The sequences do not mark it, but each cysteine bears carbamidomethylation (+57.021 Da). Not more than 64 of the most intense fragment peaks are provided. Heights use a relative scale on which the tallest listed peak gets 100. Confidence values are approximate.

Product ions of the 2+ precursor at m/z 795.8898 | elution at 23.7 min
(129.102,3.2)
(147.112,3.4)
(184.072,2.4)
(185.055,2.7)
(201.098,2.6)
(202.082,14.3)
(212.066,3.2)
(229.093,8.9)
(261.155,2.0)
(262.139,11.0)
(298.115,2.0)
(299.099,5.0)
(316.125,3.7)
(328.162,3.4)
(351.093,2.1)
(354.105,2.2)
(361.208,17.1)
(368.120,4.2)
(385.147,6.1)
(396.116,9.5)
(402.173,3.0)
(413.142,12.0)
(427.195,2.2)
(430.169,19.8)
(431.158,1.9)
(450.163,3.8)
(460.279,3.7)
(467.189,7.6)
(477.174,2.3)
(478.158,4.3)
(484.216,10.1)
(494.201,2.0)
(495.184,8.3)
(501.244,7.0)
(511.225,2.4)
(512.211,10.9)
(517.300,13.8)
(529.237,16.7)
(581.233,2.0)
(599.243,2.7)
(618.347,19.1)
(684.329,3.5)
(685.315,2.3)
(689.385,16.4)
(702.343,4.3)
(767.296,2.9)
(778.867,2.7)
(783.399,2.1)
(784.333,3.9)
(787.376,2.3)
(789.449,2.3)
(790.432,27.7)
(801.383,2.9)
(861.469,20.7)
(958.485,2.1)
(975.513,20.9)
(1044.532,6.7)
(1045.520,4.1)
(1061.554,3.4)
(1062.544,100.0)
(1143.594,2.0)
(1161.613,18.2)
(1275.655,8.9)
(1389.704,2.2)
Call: SNNNVSNATATGVVN[Deamidated]K (prob. 98%)
Share of listed intensity explained: 80% | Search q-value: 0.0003 | Measured neutral mass: 1589.765 Da | Order not fixed by the main ion series: S1-N2
Peak assignments:
129.102 → y1-18
147.112 → y1
184.072 → b2-18
185.055 → b2-17
201.098 → int. NN-28
202.082 → b2
229.093 → int. NN
262.139 → y2
298.115 → b3-18
299.099 → b3-17
316.125 → b3
328.162 → int. NNV
361.208 → y3
402.173 → a4
413.142 → b4-17
430.169 → b4
460.279 → y4
501.244 → a5
511.225 → b5-18
512.211 → b5-17
517.300 → y5
529.237 → b5
599.243 → b6-17
618.347 → y6
689.385 → y7
787.376 → precursor-17^2+
790.432 → y8
861.469 → y9
958.485 → y10-17
975.513 → y10
1044.532 → y11-18
1045.520 → y11-17
1062.544 → y11
1143.594 → y12-18
1161.613 → y12
1275.655 → y13
1389.704 → y14

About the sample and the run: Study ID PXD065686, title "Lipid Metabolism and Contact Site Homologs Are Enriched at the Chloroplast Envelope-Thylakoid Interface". Sample: Lathyrus oleraceus. Conditions of this sample: material: chloroplast membrane fraction; extract: sucrose gradient membrane fraction, in-gel tryptic digest. Proteolysis was carried out with trypsin. Tandem mass spectra were obtained on Orbitrap Eclipse.